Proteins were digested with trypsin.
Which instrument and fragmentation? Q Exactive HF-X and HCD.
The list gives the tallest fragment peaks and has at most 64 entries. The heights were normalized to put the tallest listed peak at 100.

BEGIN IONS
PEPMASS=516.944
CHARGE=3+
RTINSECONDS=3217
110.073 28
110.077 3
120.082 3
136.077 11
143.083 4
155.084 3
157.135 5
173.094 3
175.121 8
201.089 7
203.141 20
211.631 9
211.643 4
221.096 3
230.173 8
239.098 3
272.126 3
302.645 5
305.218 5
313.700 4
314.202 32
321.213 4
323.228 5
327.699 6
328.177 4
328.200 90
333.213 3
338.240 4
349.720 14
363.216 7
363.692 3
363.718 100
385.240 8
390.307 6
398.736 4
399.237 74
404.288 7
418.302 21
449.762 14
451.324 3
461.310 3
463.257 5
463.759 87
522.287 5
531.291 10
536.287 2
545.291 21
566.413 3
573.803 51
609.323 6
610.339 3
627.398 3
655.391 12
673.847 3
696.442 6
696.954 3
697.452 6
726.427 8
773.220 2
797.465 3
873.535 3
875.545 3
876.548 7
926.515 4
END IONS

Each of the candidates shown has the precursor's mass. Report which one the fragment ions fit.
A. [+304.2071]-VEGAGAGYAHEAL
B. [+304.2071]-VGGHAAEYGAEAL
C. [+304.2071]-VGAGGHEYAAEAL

(B)
Matched b and y fragment ions: 4 for A, 15 for B and 6 for C.

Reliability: 0.99
Labelled peaks: 363.718 = b5 2+ | 328.200 = b4 2+ | 463.759 = b7 2+ | 399.237 = b6 2+ | 573.803 = b9 2+ | 110.073 = immonium H | 545.291 = b8 2+ | 203.141 = y2 | 655.391 = b4 | 136.077 = immonium Y | 726.427 = b5 | 201.089 = internal AE | 404.288 = b1 | 609.323 = b10 2+ | 305.218 = tag ion | 926.515 = b7 | 143.083 = internal AA | 221.096 = internal YG | 627.398 = a4 | 797.465 = b6 | 272.126 = internal AAE | 461.310 = b2 | 173.094 = internal AE-CO | 673.847 = b11 2+ | 536.287 = b8-H2O 2+